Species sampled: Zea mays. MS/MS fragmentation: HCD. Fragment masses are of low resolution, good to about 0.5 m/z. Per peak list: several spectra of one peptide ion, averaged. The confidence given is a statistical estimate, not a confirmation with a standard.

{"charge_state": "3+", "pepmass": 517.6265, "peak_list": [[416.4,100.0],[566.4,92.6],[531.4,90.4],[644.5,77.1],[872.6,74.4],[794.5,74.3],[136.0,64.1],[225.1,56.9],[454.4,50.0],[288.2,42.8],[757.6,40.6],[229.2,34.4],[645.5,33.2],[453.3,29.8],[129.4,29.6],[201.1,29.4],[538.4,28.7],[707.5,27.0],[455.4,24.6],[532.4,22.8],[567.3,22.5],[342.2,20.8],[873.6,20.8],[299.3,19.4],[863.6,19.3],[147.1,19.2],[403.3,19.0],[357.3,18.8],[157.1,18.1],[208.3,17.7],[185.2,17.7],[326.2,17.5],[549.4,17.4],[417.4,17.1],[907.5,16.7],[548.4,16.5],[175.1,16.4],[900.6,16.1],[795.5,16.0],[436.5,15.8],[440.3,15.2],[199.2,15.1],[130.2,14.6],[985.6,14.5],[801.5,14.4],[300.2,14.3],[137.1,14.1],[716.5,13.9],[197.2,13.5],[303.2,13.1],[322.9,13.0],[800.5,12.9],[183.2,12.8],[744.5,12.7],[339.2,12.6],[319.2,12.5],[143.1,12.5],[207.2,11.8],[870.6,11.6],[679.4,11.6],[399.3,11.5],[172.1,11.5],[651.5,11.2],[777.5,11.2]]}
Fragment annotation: y1 = 147.1, a2 = 197.2, b2 = 225.1, y2 = 303.2, y5(2+) = 322.9, b3 = 339.2, y3 = 416.4, y3 13C = 417.4, b5 = 453.3, b9(2+) = 454.4, y4 = 531.4, y4 13C = 532.4, a6 = 538.4, b6 = 566.4, b6 13C = 567.3, y5 = 644.5, y5 13C = 645.5, b7 = 679.4, y6 = 757.6, b8 = 794.5, b8 13C = 795.5, y7 = 872.6, y7 13C = 873.6, b9 = 907.5, y8 = 985.6
Possible identities: {"SHNGGLIDLLDLRK": "confident, 99%"}
Mods: none
Formula: C67H115N21O21
Calculated mass: 1549.8576 Da
Backbone bonds with an ion: 11 of 13
Residues the ladder does not order: S1-H2